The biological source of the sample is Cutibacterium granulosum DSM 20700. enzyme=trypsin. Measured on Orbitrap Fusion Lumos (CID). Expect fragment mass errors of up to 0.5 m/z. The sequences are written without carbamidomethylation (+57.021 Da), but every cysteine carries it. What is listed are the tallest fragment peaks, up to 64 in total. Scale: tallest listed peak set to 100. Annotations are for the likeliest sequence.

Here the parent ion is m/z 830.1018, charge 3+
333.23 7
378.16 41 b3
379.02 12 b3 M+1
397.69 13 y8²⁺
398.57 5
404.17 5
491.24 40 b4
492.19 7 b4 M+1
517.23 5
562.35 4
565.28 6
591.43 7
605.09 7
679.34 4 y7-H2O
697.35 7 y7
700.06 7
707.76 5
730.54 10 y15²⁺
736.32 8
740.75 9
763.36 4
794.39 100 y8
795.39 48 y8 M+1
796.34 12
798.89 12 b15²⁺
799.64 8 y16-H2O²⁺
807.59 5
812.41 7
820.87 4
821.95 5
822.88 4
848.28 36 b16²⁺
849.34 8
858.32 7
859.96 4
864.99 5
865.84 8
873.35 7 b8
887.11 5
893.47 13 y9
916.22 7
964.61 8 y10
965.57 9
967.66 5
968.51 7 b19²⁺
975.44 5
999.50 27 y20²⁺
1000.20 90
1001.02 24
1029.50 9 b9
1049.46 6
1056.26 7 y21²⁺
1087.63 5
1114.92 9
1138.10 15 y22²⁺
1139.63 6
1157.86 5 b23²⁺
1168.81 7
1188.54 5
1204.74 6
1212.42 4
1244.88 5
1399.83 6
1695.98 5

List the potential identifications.
DVYLPADVRPGDLIAVPGSGAYSR (99%)

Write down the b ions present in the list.
b3, b4, b8, b9, b15, b16, b19 and b23.